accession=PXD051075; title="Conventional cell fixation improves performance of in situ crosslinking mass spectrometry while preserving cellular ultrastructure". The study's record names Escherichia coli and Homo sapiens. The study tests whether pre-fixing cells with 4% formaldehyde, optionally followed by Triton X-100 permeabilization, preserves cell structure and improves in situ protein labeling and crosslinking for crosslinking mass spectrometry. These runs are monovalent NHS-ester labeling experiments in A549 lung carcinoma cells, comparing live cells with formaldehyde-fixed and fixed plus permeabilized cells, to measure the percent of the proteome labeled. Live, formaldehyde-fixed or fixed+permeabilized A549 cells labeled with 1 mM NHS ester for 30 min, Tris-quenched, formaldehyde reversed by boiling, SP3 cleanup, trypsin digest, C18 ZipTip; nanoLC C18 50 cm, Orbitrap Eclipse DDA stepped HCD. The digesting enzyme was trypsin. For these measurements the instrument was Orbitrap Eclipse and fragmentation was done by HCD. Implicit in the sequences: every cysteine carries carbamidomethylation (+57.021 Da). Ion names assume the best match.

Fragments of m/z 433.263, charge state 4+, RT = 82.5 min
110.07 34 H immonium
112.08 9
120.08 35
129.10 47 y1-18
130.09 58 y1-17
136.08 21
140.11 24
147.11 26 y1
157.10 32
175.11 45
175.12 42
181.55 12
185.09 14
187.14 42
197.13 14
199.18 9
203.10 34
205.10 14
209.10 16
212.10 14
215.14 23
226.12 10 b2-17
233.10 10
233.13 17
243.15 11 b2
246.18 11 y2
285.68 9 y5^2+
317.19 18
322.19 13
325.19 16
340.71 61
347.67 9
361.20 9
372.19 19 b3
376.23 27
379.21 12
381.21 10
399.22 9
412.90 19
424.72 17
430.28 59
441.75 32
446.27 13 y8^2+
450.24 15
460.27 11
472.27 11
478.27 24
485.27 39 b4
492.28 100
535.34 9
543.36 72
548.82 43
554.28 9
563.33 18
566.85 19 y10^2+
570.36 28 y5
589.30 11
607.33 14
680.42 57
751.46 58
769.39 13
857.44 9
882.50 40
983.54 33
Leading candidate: NKELIGK[Propionyl]HAIPNLVK
Posterior probability: 0.85
Modifications: propionylation on K7
Chemical formula: C79H136N22O21
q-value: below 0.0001
Protein: Catenin delta-1 (CTNND1, O60716)
Species: Homo sapiens
Observed mass: 1729.023 Da
Order not shown by the fragments: N1-K2, G6-K7, H8-I10, P11-L13